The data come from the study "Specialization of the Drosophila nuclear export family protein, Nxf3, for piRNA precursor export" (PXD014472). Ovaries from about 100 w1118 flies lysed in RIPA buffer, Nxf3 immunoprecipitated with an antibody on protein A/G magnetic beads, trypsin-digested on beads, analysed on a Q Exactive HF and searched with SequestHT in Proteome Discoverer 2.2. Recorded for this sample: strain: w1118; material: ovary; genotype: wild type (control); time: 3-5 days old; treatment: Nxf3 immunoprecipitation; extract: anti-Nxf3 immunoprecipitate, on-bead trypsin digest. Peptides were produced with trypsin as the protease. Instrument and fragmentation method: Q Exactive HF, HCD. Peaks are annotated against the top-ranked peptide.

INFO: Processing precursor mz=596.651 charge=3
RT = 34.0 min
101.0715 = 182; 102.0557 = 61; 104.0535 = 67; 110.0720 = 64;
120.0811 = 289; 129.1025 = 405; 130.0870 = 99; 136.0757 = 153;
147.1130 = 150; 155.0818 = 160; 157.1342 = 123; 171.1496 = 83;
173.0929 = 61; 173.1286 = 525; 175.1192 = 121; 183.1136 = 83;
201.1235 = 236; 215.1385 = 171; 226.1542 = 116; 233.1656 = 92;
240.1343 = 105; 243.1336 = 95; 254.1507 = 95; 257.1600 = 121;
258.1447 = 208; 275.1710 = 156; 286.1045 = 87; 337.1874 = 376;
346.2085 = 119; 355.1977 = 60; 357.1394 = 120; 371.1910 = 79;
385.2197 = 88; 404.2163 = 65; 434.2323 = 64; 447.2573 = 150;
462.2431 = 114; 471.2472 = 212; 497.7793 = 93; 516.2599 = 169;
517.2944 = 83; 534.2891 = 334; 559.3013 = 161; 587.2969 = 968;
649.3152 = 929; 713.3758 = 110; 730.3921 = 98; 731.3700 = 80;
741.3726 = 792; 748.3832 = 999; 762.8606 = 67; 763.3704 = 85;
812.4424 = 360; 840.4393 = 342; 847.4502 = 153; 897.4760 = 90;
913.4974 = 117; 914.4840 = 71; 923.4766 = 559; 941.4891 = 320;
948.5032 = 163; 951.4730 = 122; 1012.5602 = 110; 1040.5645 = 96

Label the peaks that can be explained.
147.1130 = y1 +K | 275.1710 = y2 +Q | 346.2085 = y3 +A | 447.2573 = y4 +T | 534.2891 = y5 +S | 649.3152 = y6 +N[Deamidated] | 748.3832 = y7 +V | 847.4502 = y8 +V | 948.5032 = y9 +T | 385.2197 = b3 +RVE | 516.2599 = b4 +M | 587.2969 = b5 +A | 741.3726 = b7 +PG | 371.1910 = b7(2+) | 840.4393 = b8 +V | 941.4891 = b9 +T | 471.2472 = b9(2+) | 1040.5645 = b10 +V | 129.1025 = y1-H2O | 130.0870 = y1-NH3 | 257.1600 = y2-H2O | 258.1447 = y2-NH3 | 120.0811 = b2-NH3(2+) | 923.4766 = b9-H2O | 462.2431 = b9-H2O(2+) | 559.3013 = a5 | 713.3758 = a7 | 812.4424 = a8 | 913.4974 = a9 | 1012.5602 = a10 | 155.0818 = internal PG | 173.0929 = internal TA | 173.1286 = internal VT-CO | 183.1136 = internal VT-H2O | 201.1235 = internal VT | 254.1507 = internal PGV | 355.1977 = internal PGVT | 101.0715 = imm Q | 102.0557 = imm E | 104.0535 = imm M

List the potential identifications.
RVEMAPGVTVVN[Deamidated]STAQK (0.99)

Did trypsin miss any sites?
The enzyme failed to cut after R1, giving a count of 1.

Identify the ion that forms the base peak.
The ion y7 gives the peak at m/z 748.3832; it corresponds to the last 7 residues (VNSTAQK), charge 1+.

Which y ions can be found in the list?
y1, y2, y3, y4, y5, y6, y7, y8 and y9.